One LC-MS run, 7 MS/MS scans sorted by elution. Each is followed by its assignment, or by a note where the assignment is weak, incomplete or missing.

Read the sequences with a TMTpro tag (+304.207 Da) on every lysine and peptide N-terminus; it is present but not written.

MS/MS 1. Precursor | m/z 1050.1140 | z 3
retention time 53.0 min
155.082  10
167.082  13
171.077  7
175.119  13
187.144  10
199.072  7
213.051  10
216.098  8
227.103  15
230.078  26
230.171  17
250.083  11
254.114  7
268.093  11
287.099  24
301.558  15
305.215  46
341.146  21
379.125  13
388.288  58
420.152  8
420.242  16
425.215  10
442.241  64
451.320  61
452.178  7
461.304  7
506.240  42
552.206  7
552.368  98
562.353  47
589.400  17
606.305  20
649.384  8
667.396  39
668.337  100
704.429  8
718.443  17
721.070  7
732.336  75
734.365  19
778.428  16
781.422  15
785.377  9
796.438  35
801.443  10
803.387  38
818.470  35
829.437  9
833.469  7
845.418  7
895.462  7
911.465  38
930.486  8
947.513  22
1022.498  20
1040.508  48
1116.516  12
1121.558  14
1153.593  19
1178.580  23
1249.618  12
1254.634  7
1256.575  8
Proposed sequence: DGEQS(ph)PSEAS(ph)PSAQAGPENIPEPM(ox)SR
Estimated confidence: 75%
Runners-up: DGEQS(ph)PSEASPS(ph)AQAGPENIPEPM(ox)SR (confidence 10%)
The fragments leave the site open.
Matched peaks (top candidate):
155.082  10 = ?
167.082  13 = ?
171.077  7 = ?
175.119  13 = y1
187.144  10 = ?
199.072  7 = ?
213.051  10 = ?
216.098  8 = ?
227.103  15 = ?
230.078  26 = ?
230.171  17 = ?
250.083  11 = ?
254.114  7 = ?
268.093  11 = ?
287.099  24 = ?
301.558  15 = ?
305.215  46 = tag ion
341.146  21 = ?
379.125  13 = ?
388.288  58 = ?
420.152  8 = ?
420.242  16 = b1
425.215  10 = ?
442.241  64 = y4-64
451.320  61 = ?
452.178  7 = ?
461.304  7 = ?
506.240  42 = y4
552.206  7 = ?
552.368  98 = ?
562.353  47 = ?
589.400  17 = ?
606.305  20 = b3
649.384  8 = ?
667.396  39 = ?
668.337  100 = y6-64
704.429  8 = ?
718.443  17 = ?
721.070  7 = ?
732.336  75 = y6
734.365  19 = b4
778.428  16 = ?
781.422  15 = y7-64
785.377  9 = ?
796.438  35 = ?
801.443  10 = ?
803.387  38 = b5-98
818.470  35 = ?
829.437  9 = ?
833.469  7 = ?
845.418  7 = y7
895.462  7 = y8-64
911.465  38 = ?
930.486  8 = ?
947.513  22 = ?
1022.498  20 = ?
1040.508  48 = ?
1116.516  12 = b8-98
1121.558  14 = y10-64
1153.593  19 = ?
1178.580  23 = y11-64
1249.618  12 = y12-64
1254.634  7 = ?
1256.575  8 = ?

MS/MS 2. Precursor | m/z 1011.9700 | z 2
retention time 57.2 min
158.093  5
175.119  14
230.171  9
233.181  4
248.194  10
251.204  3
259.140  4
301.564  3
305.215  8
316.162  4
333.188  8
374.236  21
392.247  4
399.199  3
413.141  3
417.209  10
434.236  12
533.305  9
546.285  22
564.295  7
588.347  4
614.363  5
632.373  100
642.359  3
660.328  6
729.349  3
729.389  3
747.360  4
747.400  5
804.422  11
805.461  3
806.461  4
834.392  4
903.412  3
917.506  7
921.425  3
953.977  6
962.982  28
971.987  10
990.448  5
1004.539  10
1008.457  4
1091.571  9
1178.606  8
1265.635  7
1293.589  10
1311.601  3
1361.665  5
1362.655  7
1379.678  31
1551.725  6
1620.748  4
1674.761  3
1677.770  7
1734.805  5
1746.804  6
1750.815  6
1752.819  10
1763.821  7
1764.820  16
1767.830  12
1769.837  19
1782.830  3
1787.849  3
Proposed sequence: S(ph)GDNSSSSLGDVVTGTR
Estimated confidence: 98%
Runners-up: -
Molecular formula: C71[13C]7H133N22[15N]2O36P | Calculated mass: 2021.9227 Da | Precursor error: +1.3 ppm | Bonds covered: 14 of 16
Matched peaks:
158.093  5 = y1-17
175.119  14 = y1
230.171  9 = ?
233.181  4 = ?
248.194  10 = ?
251.204  3 = ?
259.140  4 = y2-17
301.564  3 = ?
305.215  8 = tag ion
316.162  4 = y3-17
333.188  8 = y3
374.236  21 = ?
392.247  4 = ?
399.199  3 = ?
413.141  3 = ?
417.209  10 = y4-17
434.236  12 = y4
533.305  9 = y5
546.285  22 = y11^2
564.295  7 = ?
588.347  4 = ?
614.363  5 = y6-18
632.373  100 = y6
642.359  3 = ?
660.328  6 = b4-98
729.349  3 = ?
729.389  3 = y7-18
747.360  4 = b5-98
747.400  5 = y7
804.422  11 = y8
805.461  3 = ?
806.461  4 = ?
834.392  4 = b6-98
903.412  3 = ?
917.506  7 = y9
921.425  3 = b7-98
953.977  6 = ?
962.982  28 = prec-98^2
971.987  10 = ?
990.448  5 = ?
1004.539  10 = y10
1008.457  4 = b8-98
1091.571  9 = y11
1178.606  8 = y12
1265.635  7 = y13
1293.589  10 = b11-98
1311.601  3 = ?
1361.665  5 = y14-18
1362.655  7 = y14-17
1379.678  31 = y14
1551.725  6 = y16
1620.748  4 = ?
1674.761  3 = ?
1677.770  7 = ?
1734.805  5 = ?
1746.804  6 = ?
1750.815  6 = ?
1752.819  10 = ?
1763.821  7 = ?
1764.820  16 = ?
1767.830  12 = ?
1769.837  19 = ?
1782.830  3 = ?
1787.849  3 = ?

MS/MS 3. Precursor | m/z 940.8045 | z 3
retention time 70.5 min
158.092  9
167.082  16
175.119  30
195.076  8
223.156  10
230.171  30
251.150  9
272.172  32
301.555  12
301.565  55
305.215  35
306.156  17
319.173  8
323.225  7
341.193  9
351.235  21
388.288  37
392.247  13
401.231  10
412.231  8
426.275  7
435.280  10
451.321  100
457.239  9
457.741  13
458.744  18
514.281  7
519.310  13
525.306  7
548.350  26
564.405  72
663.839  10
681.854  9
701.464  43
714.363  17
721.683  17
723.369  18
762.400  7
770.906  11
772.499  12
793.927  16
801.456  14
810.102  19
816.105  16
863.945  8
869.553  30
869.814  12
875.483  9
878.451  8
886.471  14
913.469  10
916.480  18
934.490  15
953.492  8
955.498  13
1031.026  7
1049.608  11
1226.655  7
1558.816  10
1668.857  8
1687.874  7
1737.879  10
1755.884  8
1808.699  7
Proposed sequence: SRPSS(ph)DLNNSTLQS(ph)PAHLK
Estimated confidence: 65%
Runners-up: SRPSSDLNNST(ph)LQS(ph)PAHLK (confidence 20%); SRPS(ph)SDLNNSTLQS(ph)PAHLK (confidence 15%)
The fragments leave the site open.
Matched peaks (top candidate):
158.092  9 = ?
167.082  16 = ?
175.119  30 = ?
195.076  8 = ?
223.156  10 = ?
230.171  30 = ?
251.150  9 = ?
272.172  32 = ?
301.555  12 = ?
301.565  55 = ?
305.215  35 = tag ion
306.156  17 = int(PAH)
319.173  8 = ?
323.225  7 = ?
341.193  9 = int(RPS)
351.235  21 = y3^2
388.288  37 = ?
392.247  13 = b1
401.231  10 = b5-98^2
412.231  8 = ?
426.275  7 = ?
435.280  10 = y5^2
451.321  100 = y1
457.239  9 = ?
457.741  13 = ?
458.744  18 = b6-98^2
514.281  7 = ?
519.310  13 = ?
525.306  7 = ?
548.350  26 = b2
564.405  72 = y2
663.839  10 = ?
681.854  9 = ?
701.464  43 = y3
714.363  17 = ?
721.683  17 = ?
723.369  18 = b11-98^2
762.400  7 = ?
770.906  11 = ?
772.499  12 = y4
793.927  16 = ?
801.456  14 = b5-98
810.102  19 = ?
816.105  16 = ?
863.945  8 = ?
869.553  30 = y5
869.814  12 = ?
875.483  9 = ?
878.451  8 = ?
886.471  14 = ?
913.469  10 = ?
916.480  18 = b6-98
934.490  15 = ?
953.492  8 = ?
955.498  13 = ?
1031.026  7 = ?
1049.608  11 = ?
1226.655  7 = ?
1558.816  10 = b12-98
1668.857  8 = ?
1687.874  7 = ?
1737.879  10 = ?
1755.884  8 = ?
1808.699  7 = ?

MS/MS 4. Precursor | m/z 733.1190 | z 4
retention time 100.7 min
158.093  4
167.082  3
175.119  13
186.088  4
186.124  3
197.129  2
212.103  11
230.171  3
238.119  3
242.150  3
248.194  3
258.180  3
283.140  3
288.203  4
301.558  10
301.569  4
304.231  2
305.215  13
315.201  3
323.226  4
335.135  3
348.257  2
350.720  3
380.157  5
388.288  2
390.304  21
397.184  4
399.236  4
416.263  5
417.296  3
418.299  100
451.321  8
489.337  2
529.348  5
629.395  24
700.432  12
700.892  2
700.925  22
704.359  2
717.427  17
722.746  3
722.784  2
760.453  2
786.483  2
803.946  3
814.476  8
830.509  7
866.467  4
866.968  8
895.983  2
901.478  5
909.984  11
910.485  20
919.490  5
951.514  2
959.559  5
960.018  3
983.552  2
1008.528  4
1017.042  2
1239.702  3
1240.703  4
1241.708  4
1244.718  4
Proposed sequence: unidentified

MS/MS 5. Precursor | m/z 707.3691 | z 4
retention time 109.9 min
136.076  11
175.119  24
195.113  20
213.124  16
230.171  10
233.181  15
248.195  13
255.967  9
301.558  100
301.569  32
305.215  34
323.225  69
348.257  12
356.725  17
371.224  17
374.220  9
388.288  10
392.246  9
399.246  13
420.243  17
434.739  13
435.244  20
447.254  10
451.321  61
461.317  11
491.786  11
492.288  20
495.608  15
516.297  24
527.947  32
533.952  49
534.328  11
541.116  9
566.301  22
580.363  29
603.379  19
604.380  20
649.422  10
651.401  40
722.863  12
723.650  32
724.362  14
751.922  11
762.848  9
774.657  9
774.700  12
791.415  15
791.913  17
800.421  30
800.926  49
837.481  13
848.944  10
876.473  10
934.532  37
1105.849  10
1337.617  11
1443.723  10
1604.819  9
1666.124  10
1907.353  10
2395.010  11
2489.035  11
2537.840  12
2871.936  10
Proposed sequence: SSSS(ph)SVRAKWLS(ph)MAEK
Estimated confidence: 25%
Runners-up: SSSSS(ph)VRAKWLS(ph)MAEK (confidence 20%); SSSS(ph)S(ph)VRAKWLSMAEK (confidence 10%); SS(ph)SSSVRAKWLS(ph)MAEK (confidence 5%)
The fragments leave the site open.
Matched peaks (top candidate):
136.076  11 = ?
175.119  24 = ?
195.113  20 = ?
213.124  16 = ?
230.171  10 = ?
233.181  15 = ?
248.195  13 = ?
255.967  9 = ?
301.558  100 = ?
301.569  32 = ?
305.215  34 = tag ion
323.225  69 = ?
348.257  12 = ?
356.725  17 = ?
371.224  17 = ?
374.220  9 = ?
388.288  10 = ?
392.246  9 = b1
399.246  13 = ?
420.243  17 = ?
434.739  13 = ?
435.244  20 = ?
447.254  10 = ?
451.321  61 = y1
461.317  11 = ?
491.786  11 = ?
492.288  20 = ?
495.608  15 = ?
516.297  24 = ?
527.947  32 = ?
533.952  49 = ?
534.328  11 = ?
541.116  9 = ?
566.301  22 = ?
580.363  29 = y2
603.379  19 = ?
604.380  20 = ?
649.422  10 = ?
651.401  40 = y3
722.863  12 = ?
723.650  32 = ?
724.362  14 = ?
751.922  11 = ?
762.848  9 = ?
774.657  9 = ?
774.700  12 = ?
791.415  15 = ?
791.913  17 = ?
800.421  30 = ?
800.926  49 = ?
837.481  13 = ?
848.944  10 = ?
876.473  10 = y9^2
934.532  37 = ?
1105.849  10 = ?
1337.617  11 = ?
1443.723  10 = ?
1604.819  9 = ?
1666.124  10 = ?
1907.353  10 = ?
2395.010  11 = ?
2489.035  11 = ?
2537.840  12 = ?
2871.936  10 = ?

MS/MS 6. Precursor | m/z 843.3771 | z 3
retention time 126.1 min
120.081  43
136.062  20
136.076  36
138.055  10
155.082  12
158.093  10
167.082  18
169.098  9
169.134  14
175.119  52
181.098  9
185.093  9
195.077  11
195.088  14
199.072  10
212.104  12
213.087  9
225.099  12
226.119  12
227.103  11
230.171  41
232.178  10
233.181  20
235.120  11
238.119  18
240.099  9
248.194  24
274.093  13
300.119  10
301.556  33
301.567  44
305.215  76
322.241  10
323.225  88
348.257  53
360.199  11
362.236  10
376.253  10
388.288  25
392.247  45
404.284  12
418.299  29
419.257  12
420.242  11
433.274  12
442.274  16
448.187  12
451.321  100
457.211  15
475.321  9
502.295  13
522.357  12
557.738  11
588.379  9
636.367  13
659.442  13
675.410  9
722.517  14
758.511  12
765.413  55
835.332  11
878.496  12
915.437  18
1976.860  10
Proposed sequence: unassigned

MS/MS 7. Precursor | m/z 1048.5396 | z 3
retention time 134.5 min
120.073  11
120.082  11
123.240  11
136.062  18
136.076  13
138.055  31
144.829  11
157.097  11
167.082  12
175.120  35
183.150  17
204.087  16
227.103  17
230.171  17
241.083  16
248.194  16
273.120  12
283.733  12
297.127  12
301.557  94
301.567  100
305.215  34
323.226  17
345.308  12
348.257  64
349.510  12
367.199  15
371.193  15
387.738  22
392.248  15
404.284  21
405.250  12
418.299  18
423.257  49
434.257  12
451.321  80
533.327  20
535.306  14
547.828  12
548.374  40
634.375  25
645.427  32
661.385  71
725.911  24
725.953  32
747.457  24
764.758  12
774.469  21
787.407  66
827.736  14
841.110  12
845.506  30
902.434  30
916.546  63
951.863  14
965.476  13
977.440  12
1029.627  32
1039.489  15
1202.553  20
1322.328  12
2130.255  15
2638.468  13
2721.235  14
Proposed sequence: VEQIAAIAQELNELDYHDAVNVNDR
Estimated confidence: 99%
Runners-up: -
Molecular formula: C129[13C]7H216N36[15N]2O47 | Calculated mass: 3142.5856 Da | Precursor error: +3.6 ppm | Bonds covered: 12 of 24
Matched peaks:
120.073  11 = ?
120.082  11 = ?
123.240  11 = ?
136.062  18 = ?
136.076  13 = imm. Y
138.055  31 = ?
144.829  11 = ?
157.097  11 = ?
167.082  12 = ?
175.120  35 = y1
183.150  17 = ?
204.087  16 = ?
227.103  17 = ?
230.171  17 = ?
241.083  16 = ?
248.194  16 = ?
273.120  12 = y2-17
283.733  12 = ?
297.127  12 = ?
301.557  94 = ?
301.567  100 = ?
305.215  34 = tag ion
323.226  17 = ?
345.308  12 = ?
348.257  64 = ?
349.510  12 = ?
367.199  15 = ?
371.193  15 = int(EQI)
387.738  22 = ?
392.248  15 = ?
404.284  21 = b1
405.250  12 = ?
418.299  18 = ?
423.257  49 = ?
434.257  12 = ?
451.321  80 = ?
533.327  20 = b2
535.306  14 = ?
547.828  12 = ?
548.374  40 = ?
634.375  25 = ?
645.427  32 = ?
661.385  71 = b3
725.911  24 = ?
725.953  32 = ?
747.457  24 = ?
764.758  12 = ?
774.469  21 = b4
787.407  66 = y7
827.736  14 = ?
841.110  12 = ?
845.506  30 = b5
902.434  30 = y8
916.546  63 = b6
951.863  14 = ?
965.476  13 = ?
977.440  12 = ?
1029.627  32 = b7
1039.489  15 = y9
1202.553  20 = y10
1322.328  12 = ?
2130.255  15 = ?
2638.468  13 = ?
2721.235  14 = ?

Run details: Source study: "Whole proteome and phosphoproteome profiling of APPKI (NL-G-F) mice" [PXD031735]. Sample: Mus musculus. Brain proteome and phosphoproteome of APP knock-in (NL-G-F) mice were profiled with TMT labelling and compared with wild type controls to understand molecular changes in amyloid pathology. Sample conditions: material: brain. The digestion used trypsin. MS/MS on Q Exactive HF, fragmentation by HCD.